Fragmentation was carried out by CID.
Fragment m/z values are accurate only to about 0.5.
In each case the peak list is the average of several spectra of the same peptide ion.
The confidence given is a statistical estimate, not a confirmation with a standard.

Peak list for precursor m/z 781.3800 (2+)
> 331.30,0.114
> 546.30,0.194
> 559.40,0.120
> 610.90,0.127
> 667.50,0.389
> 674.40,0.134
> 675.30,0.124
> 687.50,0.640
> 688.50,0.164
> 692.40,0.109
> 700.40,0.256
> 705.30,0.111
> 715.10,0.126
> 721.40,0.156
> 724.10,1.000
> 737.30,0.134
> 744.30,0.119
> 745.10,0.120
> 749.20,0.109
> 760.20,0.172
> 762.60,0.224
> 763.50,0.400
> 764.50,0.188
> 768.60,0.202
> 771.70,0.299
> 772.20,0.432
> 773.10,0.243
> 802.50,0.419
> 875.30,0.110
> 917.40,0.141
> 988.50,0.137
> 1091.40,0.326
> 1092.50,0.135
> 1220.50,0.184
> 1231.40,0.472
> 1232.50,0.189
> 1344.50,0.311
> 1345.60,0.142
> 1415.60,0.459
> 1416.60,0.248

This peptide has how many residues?
Length: 14 residues.

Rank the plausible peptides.
DLLECADDRAELAK
Probability: 0.99

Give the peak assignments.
[(724.10, "y13++"), (687.50, "y6+"), (1231.40, "b11+"), (1415.60, "b13+"), (772.20, "precursor-H2O++"), (802.50, "y7+"), (667.50, "y12++"), (1091.40, "y10+"), (1344.50, "b12+"), (1416.60, "b13+ isotope"), (546.30, "y10++ or a5+"), (1232.50, "b11+ isotope"), (1220.50, "y11+"), (760.20, "b7+"), (688.50, "y6+ isotope"), (1345.60, "b12+ isotope"), (917.40, "y8+"), (988.50, "y9+"), (1092.50, "y10+ isotope"), (610.90, "y11++"), (331.30, "y3+"), (875.30, "b8+")]

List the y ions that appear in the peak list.
y3, y6, y7, y8, y9, y10, y11, y12 and y13.

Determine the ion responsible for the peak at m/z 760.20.
m/z 760.20 represents b7+, namely the first 7 residues (DLLECAD), charge 1+.

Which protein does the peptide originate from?
Albumin (Alb, P02770), residues 273 to 286.